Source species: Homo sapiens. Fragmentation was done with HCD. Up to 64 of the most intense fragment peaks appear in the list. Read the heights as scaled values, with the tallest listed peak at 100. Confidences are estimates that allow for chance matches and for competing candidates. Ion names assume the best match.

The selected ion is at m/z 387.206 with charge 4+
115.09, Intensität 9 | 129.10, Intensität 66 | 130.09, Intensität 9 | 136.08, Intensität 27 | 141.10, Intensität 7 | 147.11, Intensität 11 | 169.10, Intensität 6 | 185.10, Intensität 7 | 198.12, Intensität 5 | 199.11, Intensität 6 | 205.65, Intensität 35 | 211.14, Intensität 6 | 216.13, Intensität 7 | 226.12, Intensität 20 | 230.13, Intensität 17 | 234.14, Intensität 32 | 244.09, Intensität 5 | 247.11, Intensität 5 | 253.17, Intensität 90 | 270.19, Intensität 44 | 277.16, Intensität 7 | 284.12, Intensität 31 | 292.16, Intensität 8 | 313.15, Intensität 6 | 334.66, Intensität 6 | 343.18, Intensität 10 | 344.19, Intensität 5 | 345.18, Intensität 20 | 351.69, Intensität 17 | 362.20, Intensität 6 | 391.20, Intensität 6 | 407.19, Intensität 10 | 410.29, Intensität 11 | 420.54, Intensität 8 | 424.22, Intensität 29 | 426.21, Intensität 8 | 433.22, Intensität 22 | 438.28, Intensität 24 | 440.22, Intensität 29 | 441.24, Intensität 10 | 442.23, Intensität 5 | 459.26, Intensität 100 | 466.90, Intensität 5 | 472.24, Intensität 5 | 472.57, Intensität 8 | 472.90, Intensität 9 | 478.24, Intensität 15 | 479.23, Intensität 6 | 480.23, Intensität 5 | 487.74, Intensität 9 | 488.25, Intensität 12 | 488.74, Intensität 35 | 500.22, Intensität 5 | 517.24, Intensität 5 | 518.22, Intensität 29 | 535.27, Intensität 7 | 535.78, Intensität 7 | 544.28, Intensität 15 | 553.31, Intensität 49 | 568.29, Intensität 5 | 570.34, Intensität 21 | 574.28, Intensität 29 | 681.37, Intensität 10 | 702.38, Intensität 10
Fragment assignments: {"y1+ +K": 147.11, "y2+ +S": 234.14, "y3+ +Q": 362.20, "y4+ +P": 459.26, "y4++": 230.13, "y5+ +D": 574.28, "y6+ +K": 702.38, "y6++": 351.69, "y7++ +Y": 433.22, "y11+++": 426.21, "y12+++ +R": 478.24, "b2+ +IR": 270.19, "b4+ +PA": 438.28, "b5+ +D": 553.31, "b5++": 277.16, "b6+ +Q": 681.37, "b9++ +YKD": 544.28, "y1-H2O+": 129.10, "y1-NH3+": 130.09, "y2-H2O+": 216.13, "y3-H2O+": 344.19, "y3-NH3+": 345.18, "y4-NH3+": 442.23, "y6-NH3++": 343.18, "y7-H2O++": 424.22, "y8-H2O++": 488.25, "y8-NH3++": 488.74, "b2-NH3+": 253.17, "b9-H2O++": 535.27, "a4+": 410.29, "int. PA-CO": 141.10, "int. PA": 169.10, "int. PQ-CO": 198.12, "int. PQ": 226.12, "int. DQ": 244.09, "int. PAD": 284.12, "int. YK": 292.16, "int. PQS": 313.15, "int. YKD": 407.19, "int. RPAD": 440.22, "imm Y": 136.08, "b9-H2O++ iso1": 535.78}
ID: IRPADQYKDPQSK, almost certain
Formula: C67H108N20O22; Bonds covered: 11 of 12; Organism: Homo sapiens; Measured neutral mass: 1544.795 Da; Residues whose order the peaks leave open: P3-A4